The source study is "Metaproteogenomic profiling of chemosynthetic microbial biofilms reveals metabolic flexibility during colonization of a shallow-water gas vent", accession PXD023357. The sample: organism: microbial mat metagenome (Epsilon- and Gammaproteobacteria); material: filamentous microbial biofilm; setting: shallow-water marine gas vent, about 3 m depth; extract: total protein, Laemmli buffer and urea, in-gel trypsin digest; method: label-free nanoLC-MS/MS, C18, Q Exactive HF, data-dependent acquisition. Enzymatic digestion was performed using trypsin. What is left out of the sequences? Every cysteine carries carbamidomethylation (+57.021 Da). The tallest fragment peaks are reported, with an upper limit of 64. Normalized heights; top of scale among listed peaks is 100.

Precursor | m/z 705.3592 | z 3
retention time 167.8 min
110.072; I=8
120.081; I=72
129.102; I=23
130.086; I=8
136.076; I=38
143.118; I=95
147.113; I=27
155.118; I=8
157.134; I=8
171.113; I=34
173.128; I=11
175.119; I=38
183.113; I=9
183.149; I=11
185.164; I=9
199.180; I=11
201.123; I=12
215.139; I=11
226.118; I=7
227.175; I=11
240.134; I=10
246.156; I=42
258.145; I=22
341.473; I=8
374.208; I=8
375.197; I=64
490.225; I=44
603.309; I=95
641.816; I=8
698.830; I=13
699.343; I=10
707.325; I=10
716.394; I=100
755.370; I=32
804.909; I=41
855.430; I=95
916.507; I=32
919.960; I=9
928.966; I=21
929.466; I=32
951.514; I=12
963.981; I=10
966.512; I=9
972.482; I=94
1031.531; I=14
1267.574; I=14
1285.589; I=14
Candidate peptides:
1. ALSYAVIDEVDSILIDEAR + a sodium ion in place of a proton (+21.982 Da) (site open) 0.90
Neutral mass: 2113.056 Da
Marked peaks:
- 175.119: y1
- 246.156: y2
- 375.197: y3
- 490.225: y4
- 603.309: y5
- 716.394: y6
- 916.507: y8
- 1031.531: y9
- 698.830: y12++
- 755.370: y13++
- 804.909: y14++
- 855.430: b8
- 1285.589: b12
- 1267.574: b12-H2O
- 157.134: a2
- 143.118: AV-CO internal
- 171.113: AV internal
- 173.128: LS-CO internal
- 183.113: LS-H2O internal
- 199.180: IL-CO internal
- 201.123: LS internal
- 227.175: IL internal
- 136.076: imm Y